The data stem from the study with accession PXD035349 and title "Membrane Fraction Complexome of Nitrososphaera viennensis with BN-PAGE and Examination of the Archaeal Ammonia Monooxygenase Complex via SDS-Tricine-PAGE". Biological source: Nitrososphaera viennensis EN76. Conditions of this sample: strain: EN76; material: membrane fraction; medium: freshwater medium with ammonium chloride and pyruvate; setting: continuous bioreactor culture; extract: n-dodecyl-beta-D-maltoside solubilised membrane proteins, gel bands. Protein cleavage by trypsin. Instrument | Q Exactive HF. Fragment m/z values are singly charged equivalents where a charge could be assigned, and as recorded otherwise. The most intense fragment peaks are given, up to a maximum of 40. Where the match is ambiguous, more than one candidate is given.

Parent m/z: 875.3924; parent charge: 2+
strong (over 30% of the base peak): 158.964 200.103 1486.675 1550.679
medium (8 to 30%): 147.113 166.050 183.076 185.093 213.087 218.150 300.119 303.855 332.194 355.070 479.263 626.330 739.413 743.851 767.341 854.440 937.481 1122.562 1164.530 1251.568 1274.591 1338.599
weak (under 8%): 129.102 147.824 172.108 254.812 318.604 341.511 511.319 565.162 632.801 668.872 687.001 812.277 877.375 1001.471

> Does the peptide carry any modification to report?
Reportable modification: yes; oxidation on M8.

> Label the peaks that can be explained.
147.113 y1+ +K
218.150 y2+ +A
332.194 y3+ +N
479.263 y4+ +F
626.330 y5+ +F
739.413 y6+ +L
854.440 y7+ +D
1001.471 y8+ +M[+15.9949]
1164.530 y9+ +Y
1251.568 y10+ +S
1338.599 y11+ +S
1550.679 y13+ +PD
200.103 b2+ +AQ
129.102 y1-H2O+
937.481 y8-CH4SO+
1486.675 y13-CH4SO+
767.341 y13-NH3++
183.076 b2-NH3+
172.108 a2+
185.093 internal PD-CO
213.087 internal PD
300.119 internal PDS

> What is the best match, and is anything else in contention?
AQPDSSYM[+15.9949]DLFFNAK, probability 99%

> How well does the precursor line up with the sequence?
With a calculated m/z of 875.3931, the error comes to -0.8 ppm.